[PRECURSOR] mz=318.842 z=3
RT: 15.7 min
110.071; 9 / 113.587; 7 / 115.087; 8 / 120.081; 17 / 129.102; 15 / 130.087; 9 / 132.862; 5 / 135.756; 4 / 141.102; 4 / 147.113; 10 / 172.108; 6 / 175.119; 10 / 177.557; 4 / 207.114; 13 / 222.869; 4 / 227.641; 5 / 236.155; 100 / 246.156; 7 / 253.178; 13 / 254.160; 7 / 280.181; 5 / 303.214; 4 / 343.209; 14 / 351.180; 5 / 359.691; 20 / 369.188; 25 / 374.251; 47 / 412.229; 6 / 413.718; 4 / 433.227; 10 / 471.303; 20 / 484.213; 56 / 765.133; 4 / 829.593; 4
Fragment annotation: y4(2+) (236.155), b4 (484.213), y3 (374.251), b3 (369.188), y4 (471.303), y1-H2O (129.102), y1 (147.113), y1-NH3 (130.087), b2 (254.160), y6(2+) (351.180), y4-NH3(2+) (227.641), y2 (303.214)
Interpretation: RPDDPARK 99%
Mods: none; Formula: C39H67N15O13; Calculated monoisotopic mass: 953.5043 Da; Matched intensity: 63%; Backbone bonds with an ion: 6 of 7; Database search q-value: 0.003; Neutral mass: 953.504 Da; Termini: one end was not made by the enzyme

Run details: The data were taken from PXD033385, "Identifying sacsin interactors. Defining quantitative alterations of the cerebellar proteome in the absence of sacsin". The study's record names Homo sapiens and Mus musculus. Experimental condition: strain: C57BL/6; material: cerebellum; genotype: wild type; extract: whole tissue lysate (8 M urea); method: Orbitrap Exploris 480. Digestion protease: trypsin. The method of fragmentation was HCD.